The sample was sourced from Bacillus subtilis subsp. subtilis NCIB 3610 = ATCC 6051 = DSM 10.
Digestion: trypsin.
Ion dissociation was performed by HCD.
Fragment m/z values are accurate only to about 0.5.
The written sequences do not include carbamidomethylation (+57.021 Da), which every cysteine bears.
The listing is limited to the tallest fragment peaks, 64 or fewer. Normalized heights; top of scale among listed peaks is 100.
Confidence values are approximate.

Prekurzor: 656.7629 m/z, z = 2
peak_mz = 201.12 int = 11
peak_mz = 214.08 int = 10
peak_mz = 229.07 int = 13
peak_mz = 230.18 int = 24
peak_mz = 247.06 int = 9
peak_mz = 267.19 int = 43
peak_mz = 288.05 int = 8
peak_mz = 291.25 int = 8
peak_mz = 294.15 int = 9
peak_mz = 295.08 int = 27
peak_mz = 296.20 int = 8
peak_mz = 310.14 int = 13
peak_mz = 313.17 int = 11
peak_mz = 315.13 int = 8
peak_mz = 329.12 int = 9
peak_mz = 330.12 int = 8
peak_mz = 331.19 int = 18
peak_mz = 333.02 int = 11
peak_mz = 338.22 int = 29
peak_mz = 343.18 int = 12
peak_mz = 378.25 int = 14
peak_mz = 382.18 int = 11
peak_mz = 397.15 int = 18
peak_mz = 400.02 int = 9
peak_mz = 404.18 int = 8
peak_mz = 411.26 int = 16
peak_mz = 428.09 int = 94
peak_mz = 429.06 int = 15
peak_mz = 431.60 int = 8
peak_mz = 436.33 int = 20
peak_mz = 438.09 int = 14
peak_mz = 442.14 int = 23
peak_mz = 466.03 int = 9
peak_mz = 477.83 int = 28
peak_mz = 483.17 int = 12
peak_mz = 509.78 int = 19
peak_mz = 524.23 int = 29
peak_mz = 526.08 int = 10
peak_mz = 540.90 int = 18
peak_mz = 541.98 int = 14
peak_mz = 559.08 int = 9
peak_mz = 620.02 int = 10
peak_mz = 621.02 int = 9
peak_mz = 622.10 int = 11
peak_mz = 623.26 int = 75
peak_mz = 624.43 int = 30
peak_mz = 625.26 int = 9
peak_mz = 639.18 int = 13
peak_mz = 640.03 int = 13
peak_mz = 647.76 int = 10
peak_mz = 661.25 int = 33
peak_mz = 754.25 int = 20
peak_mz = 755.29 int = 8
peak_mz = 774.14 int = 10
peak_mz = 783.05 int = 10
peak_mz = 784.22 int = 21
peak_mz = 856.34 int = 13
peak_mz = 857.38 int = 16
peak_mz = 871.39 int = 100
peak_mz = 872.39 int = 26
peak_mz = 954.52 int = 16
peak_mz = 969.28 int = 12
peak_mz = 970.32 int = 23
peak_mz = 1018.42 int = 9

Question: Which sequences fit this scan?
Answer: (pyro)-QSNDMMPESYK
ID confidence: almost certain, 99%

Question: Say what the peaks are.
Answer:
* 310.14 = y2
* 397.15 = y3
* 526.08 = y4
* 623.26 = y5
* 754.25 = y6
* 313.17 = b3
* 428.09 = b4
* 559.08 = b5
* 295.08 = b3-H2O
* 400.02 = a4
* 647.76 = precursor-H2O 2+
* 429.06 = b4 iso1
* 624.43 = y5 iso1
* 755.29 = y6 iso1